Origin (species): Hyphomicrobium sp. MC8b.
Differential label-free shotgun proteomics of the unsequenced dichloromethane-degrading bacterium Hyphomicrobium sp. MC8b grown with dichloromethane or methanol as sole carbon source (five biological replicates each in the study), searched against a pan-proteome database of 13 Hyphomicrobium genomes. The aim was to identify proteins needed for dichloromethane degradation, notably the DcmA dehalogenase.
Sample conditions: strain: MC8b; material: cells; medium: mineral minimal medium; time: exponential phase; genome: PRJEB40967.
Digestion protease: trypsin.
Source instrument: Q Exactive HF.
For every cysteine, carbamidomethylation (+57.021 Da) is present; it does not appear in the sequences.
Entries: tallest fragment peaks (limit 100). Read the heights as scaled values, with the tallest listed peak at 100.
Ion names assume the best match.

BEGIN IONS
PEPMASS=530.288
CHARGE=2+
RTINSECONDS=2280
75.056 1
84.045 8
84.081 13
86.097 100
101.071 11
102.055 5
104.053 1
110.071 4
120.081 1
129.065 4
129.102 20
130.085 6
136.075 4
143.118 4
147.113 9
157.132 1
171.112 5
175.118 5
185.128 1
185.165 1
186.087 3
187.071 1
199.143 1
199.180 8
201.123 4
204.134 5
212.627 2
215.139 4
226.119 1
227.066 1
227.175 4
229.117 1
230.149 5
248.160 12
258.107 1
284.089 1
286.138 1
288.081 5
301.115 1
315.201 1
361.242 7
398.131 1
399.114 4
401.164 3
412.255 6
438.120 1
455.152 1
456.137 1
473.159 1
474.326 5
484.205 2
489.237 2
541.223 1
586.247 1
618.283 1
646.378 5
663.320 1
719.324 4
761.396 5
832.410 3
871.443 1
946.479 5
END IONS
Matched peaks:
  147.113 y1
  248.160 y2
  361.242 y3
  474.326 y4
  646.378 y6
  761.396 y7
  946.479 y9
  171.112 b2
  586.247 b6
  129.102 y1-H2O
  130.085 y1-NH3
  230.149 y2-H2O
  871.443 y8-H2O
  143.118 a2
  186.087 internal GQ
  199.180 internal LL-CO
  201.123 internal DL-CO
  215.139 internal LT
  227.175 internal LL
  229.117 internal DL
  286.138 internal GDL
  288.081 internal DGD
  301.115 internal GQD
  401.164 internal DGDL
  84.045 Imm-Q-NH3
  84.081 Imm-K-NH3
  86.097 Imm-L/I
  101.071 Imm-Q
Suggested sequence: IGQDGDLLTK
Conf.: very strong, 99%
PTMs: none
Calculated monoisotopic mass: 1058.5608 Da
Intensity explained: 77%
Order not shown by the fragments: G5-D6